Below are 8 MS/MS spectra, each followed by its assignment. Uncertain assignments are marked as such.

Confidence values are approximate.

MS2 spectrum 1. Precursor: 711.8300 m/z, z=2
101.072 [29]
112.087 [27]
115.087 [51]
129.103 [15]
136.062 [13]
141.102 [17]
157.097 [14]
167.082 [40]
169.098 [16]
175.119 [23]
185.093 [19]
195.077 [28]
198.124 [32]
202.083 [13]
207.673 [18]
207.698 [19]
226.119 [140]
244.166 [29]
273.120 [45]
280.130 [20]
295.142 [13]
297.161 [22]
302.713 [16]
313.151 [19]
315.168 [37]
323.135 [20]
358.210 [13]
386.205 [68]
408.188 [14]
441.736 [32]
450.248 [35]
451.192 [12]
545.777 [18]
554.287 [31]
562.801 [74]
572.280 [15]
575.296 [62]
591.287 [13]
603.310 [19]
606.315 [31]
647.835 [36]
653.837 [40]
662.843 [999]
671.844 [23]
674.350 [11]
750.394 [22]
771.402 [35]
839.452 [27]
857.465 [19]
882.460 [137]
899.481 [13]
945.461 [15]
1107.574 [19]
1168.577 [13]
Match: [+42.0106]-ASPQPARPSFS[+79.9663]R
Confidence: 0.50
Other contenders: [+42.0106]-ASPQPARPS[+79.9663]FSR 0.40
Peak assignments (first sequence): 175.119 -> y1 | 750.394 -> b7 | 575.296 -> y5-H3PO4 | 899.481 -> y8-H3PO4 | 450.248 -> y8-H3PO4++ | 562.801 -> y10-H3PO4++ | 606.315 -> y11-H3PO4++ | 280.130 -> b3-H2O | 408.188 -> b4-H2O | 662.843 -> p-H3PO4++ | 141.102 -> int. PA-CO | 157.097 -> int. SP-CO | 167.082 -> int. SP-H2O | 169.098 -> int. PA | 185.093 -> int. SP | 198.124 -> int. PQ-CO | 226.119 -> int. PQ | 295.142 -> int. SPQ-H2O | 313.151 -> int. SPQ | 101.072 -> imm. Q | 112.087 -> imm. R-NH3

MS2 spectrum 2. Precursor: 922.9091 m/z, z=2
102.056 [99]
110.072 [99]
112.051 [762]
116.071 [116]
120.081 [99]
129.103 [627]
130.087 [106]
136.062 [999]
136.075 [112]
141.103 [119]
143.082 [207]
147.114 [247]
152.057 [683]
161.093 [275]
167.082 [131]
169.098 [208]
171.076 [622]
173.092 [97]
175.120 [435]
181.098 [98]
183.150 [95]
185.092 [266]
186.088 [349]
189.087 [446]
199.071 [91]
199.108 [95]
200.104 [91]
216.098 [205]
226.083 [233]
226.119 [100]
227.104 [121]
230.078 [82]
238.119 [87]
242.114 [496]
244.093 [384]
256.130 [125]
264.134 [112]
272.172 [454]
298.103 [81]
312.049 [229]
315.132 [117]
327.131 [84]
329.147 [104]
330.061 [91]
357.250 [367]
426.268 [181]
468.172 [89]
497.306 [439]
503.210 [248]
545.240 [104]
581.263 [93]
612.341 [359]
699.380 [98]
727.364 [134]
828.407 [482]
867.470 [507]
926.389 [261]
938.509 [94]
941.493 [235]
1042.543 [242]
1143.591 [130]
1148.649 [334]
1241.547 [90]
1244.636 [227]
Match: STANETTTLTDDAS[+79.9663]PIK
Confidence: 0.99
Other contenders: none in contention
Peak assignments: 147.114 -> y1 | 357.250 -> y3 | 926.389 -> y8 | 189.087 -> b2 | 503.210 -> b5 | 129.103 -> y1-H2O | 130.087 -> y1-NH3 | 426.268 -> y4-H3PO4 | 497.306 -> y5-H3PO4 | 612.341 -> y6-H3PO4 | 727.364 -> y7-H3PO4 | 828.407 -> y8-H3PO4 | 941.493 -> y9-H3PO4 | 1042.543 -> y10-H3PO4 | 1143.591 -> y11-H3PO4 | 1244.636 -> y12-H3PO4 | 171.076 -> b2-H2O | 242.114 -> b3-H2O | 161.093 -> a2 | 315.132 -> int. ANE | 102.056 -> imm. E

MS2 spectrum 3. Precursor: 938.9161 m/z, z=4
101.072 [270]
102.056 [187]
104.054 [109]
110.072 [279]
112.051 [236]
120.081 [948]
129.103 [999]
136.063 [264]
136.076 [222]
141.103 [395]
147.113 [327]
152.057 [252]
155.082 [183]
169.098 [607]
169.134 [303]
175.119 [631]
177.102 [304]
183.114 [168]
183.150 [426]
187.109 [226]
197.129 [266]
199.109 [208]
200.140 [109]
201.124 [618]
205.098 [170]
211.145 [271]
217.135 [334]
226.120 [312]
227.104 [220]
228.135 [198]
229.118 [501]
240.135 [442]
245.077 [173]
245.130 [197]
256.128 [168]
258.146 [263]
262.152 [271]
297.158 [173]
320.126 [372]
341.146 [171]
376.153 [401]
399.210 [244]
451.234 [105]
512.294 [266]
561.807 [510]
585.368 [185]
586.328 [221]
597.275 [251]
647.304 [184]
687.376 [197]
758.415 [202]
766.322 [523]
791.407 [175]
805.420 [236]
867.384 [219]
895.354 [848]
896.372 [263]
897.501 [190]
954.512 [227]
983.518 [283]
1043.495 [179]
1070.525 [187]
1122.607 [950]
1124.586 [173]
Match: KTQVEDLDNS[+79.9663]SDDESDIEAGDSSLPAGSQAVIHSR
Confidence: 0.35
Other contenders: KTQVEDLDNSSDDES[+79.9663]DIEAGDSSLPAGSQAVIHSR 0.25; KTQVEDLDNSS[+79.9663]DDESDIEAGDSSLPAGSQAVIHSR 0.20; KT[+79.9663]QVEDLDNSSDDESDIEAGDSSLPAGSQAVIHSR 0.05
Peak assignments (first sequence): 175.119 -> y1 | 262.152 -> y2 | 399.210 -> y3 | 512.294 -> y4 | 228.135 -> y6+++ | 897.501 -> y8 | 954.512 -> y9 | 1122.607 -> y11 | 561.807 -> y11++ | 791.407 -> y16++ | 586.328 -> b5 | 1043.495 -> b9 | 226.120 -> int. PAG | 101.072 -> imm. Q | 102.056 -> imm. E | 110.072 -> imm. H

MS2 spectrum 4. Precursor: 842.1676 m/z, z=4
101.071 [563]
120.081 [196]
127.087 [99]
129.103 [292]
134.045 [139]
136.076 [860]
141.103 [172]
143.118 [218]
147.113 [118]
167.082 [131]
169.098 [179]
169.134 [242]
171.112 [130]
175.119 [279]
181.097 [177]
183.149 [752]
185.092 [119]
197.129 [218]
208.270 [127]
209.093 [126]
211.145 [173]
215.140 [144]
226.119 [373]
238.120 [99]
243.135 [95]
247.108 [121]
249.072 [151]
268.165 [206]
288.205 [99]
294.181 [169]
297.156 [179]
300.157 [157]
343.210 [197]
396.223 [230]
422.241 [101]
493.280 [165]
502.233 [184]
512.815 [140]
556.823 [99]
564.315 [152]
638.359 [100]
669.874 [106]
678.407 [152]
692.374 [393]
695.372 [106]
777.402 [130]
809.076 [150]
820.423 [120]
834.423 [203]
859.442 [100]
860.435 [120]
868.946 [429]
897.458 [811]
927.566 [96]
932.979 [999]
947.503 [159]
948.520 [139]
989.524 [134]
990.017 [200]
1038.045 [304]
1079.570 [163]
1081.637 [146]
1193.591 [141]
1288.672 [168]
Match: APQPVAQPSAYT[+79.9663]PIAGPSYNYFAQAPVRPAR
Confidence: 0.95
Other contenders: none in contention
Peak assignments: 175.119 -> y1 | 343.210 -> y3 | 556.823 -> y10++ | 638.359 -> y11++ | 695.372 -> y12++ | 820.423 -> y14++ | 868.946 -> y15++ | 897.458 -> y16++ | 932.979 -> y17++ | 989.524 -> y18++ | 1038.045 -> y19++ | 169.098 -> b2 | 297.156 -> b3 | 493.280 -> b5 | 564.315 -> b6 | 692.374 -> b7 | 947.503 -> b10 | 678.407 -> y6-NH3 | 860.435 -> y15-NH3++ | 1079.570 -> y20-H3PO4++ | 1288.672 -> y24-H3PO4++ | 859.442 -> b9-NH3 | 1193.591 -> b12-H3PO4 | 141.103 -> a2 | 143.118 -> int. VA-CO | 167.082 -> int. PS-H2O | 169.134 -> int. PV-CO | 171.112 -> int. VA | 183.149 -> int. PI-CO | 185.092 -> int. PS | 197.129 -> int. PV | 211.145 -> int. PI | 226.119 -> int. PQ | 268.165 -> int. PVA | 396.223 -> int. QPVA | 422.241 -> int. PQPV | 101.071 -> imm. Q | 120.081 -> imm. F | 136.076 -> imm. Y | 990.017 -> y18++ isotope

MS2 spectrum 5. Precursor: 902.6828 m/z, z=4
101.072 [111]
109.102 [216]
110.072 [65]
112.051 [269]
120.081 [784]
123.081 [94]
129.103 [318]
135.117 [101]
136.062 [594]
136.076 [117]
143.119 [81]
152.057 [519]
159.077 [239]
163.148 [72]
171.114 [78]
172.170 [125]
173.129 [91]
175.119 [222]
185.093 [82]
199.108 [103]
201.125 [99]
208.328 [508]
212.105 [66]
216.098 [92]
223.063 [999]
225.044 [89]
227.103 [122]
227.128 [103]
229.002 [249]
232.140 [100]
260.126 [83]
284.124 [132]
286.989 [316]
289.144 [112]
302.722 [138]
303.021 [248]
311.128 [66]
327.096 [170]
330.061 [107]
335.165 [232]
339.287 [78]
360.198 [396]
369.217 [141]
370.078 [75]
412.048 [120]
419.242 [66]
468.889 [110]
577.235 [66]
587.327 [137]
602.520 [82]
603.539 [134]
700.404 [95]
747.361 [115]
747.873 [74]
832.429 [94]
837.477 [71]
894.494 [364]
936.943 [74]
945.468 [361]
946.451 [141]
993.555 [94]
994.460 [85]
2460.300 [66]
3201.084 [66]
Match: SATGFSELEASSLAVGLPEGLMGNS[+79.9663]EVGHLNIGAGR
Confidence: 0.90
Other contenders: none in contention
Peak assignments: 175.119 -> y1 | 232.140 -> y2 | 360.198 -> y4 | 587.327 -> y6 | 700.404 -> y7 | 837.477 -> y8 | 419.242 -> y8++ | 894.494 -> y9 | 993.555 -> y10 | 994.460 -> y19++ | 159.077 -> b2 | 260.126 -> b3 | 747.361 -> y15-H3PO4++ | 832.429 -> y17-H3PO4++ | 936.943 -> y18-H2O++ | 945.468 -> y19-H3PO4++ | 284.124 -> int. PEG | 110.072 -> imm. H | 120.081 -> imm. F

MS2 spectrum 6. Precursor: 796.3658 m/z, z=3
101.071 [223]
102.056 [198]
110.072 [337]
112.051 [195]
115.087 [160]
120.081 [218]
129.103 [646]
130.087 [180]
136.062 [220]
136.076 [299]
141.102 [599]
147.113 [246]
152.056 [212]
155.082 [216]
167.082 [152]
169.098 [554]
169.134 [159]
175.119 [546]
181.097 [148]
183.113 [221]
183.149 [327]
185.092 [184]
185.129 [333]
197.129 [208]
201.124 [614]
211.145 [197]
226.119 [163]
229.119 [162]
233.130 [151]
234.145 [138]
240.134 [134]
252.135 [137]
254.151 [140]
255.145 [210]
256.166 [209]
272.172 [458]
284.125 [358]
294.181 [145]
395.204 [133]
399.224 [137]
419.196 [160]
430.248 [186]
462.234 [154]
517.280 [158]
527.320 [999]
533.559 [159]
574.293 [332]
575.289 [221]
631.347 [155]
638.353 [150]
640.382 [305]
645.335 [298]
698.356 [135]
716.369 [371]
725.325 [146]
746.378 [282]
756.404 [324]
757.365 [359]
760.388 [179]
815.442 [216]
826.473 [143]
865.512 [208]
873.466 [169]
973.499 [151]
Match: TGVHYAQPYLT[+79.9663]PATS[+79.9663]PLSAPR
Confidence: 0.65
Other contenders: TGVHYAQPYLT[+79.9663]PAT[+79.9663]SPLSAPR 0.10; TGVHYAQPYLTPAT[+79.9663]S[+79.9663]PLSAPR 0.05
Peak assignments (first sequence): 175.119 -> y1 | 272.172 -> y2 | 640.382 -> y6 | 395.204 -> b4 | 757.365 -> b7 | 255.145 -> y2-NH3 | 240.134 -> b3-H2O | 419.196 -> b8-NH3++ | 101.071 -> imm. Q | 110.072 -> imm. H | 136.076 -> imm. Y

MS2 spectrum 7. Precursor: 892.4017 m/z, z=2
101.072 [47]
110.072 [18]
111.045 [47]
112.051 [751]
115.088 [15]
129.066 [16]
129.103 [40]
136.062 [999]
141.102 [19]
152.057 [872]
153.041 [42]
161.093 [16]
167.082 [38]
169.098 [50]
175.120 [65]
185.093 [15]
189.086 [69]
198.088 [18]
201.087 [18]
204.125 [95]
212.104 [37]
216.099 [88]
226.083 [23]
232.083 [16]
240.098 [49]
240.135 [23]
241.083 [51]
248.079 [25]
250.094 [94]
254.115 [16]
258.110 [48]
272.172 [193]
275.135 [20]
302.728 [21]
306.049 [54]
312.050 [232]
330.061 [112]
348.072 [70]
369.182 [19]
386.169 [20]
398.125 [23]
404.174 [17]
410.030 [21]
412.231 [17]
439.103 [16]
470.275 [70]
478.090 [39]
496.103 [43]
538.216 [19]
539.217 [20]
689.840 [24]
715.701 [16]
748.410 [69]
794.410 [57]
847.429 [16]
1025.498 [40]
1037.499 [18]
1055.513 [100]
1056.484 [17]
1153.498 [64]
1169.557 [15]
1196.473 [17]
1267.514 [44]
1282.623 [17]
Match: STSQLNPASSSSS[+79.9663]PTPR
Confidence: 0.40
Other contenders: STSQLNPASSS[+79.9663]SSPTPR 0.10; STSQLNPAS[+79.9663]SSSSPTPR 0.10; STSQLNPASS[+79.9663]SSSPTPR 0.10
Peak assignments (first sequence): 175.120 -> y1 | 272.172 -> y2 | 470.275 -> y4 | 1153.498 -> y11 | 1267.514 -> y12 | 189.086 -> b2 | 404.174 -> b4 | 1055.513 -> y11-H3PO4 | 1169.557 -> y12-H3PO4 | 1282.623 -> y13-H3PO4 | 258.110 -> b3-H2O | 386.169 -> b4-H2O | 161.093 -> a2 | 101.072 -> imm. Q

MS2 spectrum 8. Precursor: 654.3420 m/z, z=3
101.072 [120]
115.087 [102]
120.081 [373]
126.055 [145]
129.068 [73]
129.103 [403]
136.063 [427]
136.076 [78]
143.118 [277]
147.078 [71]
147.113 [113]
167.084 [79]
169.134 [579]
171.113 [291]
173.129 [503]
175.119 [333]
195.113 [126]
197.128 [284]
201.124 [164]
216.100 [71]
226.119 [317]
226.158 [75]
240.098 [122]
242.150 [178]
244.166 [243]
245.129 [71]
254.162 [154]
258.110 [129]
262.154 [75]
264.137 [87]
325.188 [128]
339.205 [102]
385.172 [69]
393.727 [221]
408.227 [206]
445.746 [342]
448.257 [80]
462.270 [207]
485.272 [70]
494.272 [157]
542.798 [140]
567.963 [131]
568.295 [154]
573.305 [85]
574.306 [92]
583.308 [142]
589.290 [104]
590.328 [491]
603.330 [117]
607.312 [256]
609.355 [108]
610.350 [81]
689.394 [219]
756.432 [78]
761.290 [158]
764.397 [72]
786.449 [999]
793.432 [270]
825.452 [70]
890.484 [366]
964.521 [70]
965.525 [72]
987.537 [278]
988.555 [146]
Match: SLPQLS[+79.9663]PTTGLPVQSLSR
Confidence: 0.55
Other contenders: SLPQLSPT[+79.9663]TGLPVQSLSR 0.15; SLPQLSPTT[+79.9663]GLPVQSLSR 0.10
Peak assignments (first sequence): 175.119 -> y1 | 262.154 -> y2 | 462.270 -> y4 | 590.328 -> y5 | 689.394 -> y6 | 786.449 -> y7 | 393.727 -> y7++ | 201.124 -> b2 | 245.129 -> y2-NH3 | 573.305 -> y5-NH3 | 408.227 -> b4-H2O | 964.521 -> b10-H3PO4 | 173.129 -> a2 | 325.188 -> int. PVQ | 339.205 -> int. LPQ | 101.072 -> imm. Q | 965.525 -> b10-H3PO4 isotope

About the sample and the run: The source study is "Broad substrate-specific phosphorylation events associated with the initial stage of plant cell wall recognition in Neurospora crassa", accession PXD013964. This sample is of Neurospora crassa origin. Protease for the digest: trypsin. MS instrument: Q Exactive.